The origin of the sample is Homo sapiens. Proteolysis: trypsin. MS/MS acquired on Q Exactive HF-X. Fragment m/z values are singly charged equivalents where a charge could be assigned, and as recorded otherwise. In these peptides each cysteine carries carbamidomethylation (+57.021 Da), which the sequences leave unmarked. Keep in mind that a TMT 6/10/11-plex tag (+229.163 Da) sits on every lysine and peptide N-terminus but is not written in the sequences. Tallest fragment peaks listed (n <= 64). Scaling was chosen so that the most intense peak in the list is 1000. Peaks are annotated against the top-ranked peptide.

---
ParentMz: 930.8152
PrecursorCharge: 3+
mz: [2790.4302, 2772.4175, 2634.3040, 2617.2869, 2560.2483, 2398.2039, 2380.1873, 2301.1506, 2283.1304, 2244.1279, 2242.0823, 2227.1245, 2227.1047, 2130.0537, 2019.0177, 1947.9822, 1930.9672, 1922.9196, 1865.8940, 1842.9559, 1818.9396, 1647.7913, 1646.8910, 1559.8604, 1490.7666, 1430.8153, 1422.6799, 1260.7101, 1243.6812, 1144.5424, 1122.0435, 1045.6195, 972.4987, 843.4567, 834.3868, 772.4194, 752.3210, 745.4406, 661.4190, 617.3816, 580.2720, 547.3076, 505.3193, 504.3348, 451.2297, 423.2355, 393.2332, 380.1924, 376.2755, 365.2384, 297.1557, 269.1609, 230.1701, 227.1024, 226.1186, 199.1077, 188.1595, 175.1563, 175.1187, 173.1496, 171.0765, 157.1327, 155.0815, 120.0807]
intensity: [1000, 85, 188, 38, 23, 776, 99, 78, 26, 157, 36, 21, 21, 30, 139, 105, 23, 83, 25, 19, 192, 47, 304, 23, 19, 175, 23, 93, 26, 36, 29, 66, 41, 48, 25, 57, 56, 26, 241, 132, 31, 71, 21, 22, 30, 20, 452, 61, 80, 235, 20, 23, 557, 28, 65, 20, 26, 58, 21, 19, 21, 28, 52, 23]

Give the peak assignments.
376.2755 (y1) | 505.3193 (y2) | 661.4190 (y3) | 1045.6195 (y7) | 1260.7101 (y9) | 1430.8153 (y11) | 1559.8604 (y12) | 1646.8910 (y13) | 1818.9396 (y15) | 1947.9822 (y16) | 2019.0177 (y17) | 2244.1279 (y19) | 2301.1506 (y20) | 2398.2039 (y21) | 393.2332 (b1) | 547.3076 (b3) | 772.4194 (b5) | 843.4567 (b6) | 972.4987 (b7) | 1144.5424 (b9) | 1243.6812 (y9-17) | 1930.9672 (y16-17) | 2227.1047 (y19-17) | 2283.1304 (y20-18) | 2380.1873 (y21-18) | 365.2384 (a1) | 2790.4302 (parent) | 155.0815 (int. PG) | 226.1186 (int. PQ) | 297.1557 (int. PQA) | 380.1924 (int. PGPQ) | 451.2297 (int. PGPQA) | 580.2720 (int. PGPQAE) | 230.1701 (tag ion)

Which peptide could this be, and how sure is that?
YPGPQAEGDSEGLSQGLVDREK - 0.99

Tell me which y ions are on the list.
y1, y2, y3, y7, y9, y11, y12, y13, y15, y16, y17, y19, y20 and y21.